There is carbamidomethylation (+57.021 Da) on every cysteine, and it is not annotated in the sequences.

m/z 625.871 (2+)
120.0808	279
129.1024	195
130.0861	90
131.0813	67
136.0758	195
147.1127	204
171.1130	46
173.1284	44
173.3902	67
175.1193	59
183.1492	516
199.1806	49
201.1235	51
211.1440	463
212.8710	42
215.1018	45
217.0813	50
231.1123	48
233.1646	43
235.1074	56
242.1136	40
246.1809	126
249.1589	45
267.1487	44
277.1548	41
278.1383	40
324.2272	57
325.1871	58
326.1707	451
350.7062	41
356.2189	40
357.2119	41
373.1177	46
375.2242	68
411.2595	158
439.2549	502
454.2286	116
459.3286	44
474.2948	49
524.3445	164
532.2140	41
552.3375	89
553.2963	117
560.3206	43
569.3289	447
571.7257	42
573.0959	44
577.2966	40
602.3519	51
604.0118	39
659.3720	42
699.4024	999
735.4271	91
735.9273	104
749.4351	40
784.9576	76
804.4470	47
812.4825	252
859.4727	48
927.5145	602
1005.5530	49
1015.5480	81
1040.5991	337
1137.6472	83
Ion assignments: 129.1024 [y1-H2O] | 130.0861 [y1-NH3] | 147.1127 [y1] | 183.1492 [a2] | 211.1440 [b2] | 246.1809 [y2] | 324.2272 [b3] | 325.1871 [int(PAGV)] | 326.1707 [int(PID)] | 357.2119 [y3-H2O] | 375.2242 [y3] | 411.2595 [a4] | 439.2549 [b4] | 454.2286 [int(PAGVE)] | 474.2948 [y4] | 524.3445 [a5] | 552.3375 [b5] | 553.2963 [int(PAGVEV)] | 560.3206 [y11-H2O^2] | 569.3289 [y11^2] | 602.3519 [y6] | 699.4024 [y7] | 812.4825 [y8] | 927.5145 [y9] | 1005.5530 [b10] | 1040.5991 [y10] | 1137.6472 [y11]
Best candidate: LPIDIPAGVEVK
Probability: 0.99
Mods: none | Elemental formula: C58H99N13O17 | Bonds covered: 10 of 11 | Order taken from the database: A7-G8

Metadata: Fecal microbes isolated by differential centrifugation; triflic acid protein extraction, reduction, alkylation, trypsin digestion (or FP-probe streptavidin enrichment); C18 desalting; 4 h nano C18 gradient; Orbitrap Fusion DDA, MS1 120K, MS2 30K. Conditions of this sample: organism: human gut microbiota; material: fecal microbes (stool). Digestion protease: trypsin. Instrument used: Orbitrap Fusion. Fragmentation used: HCD.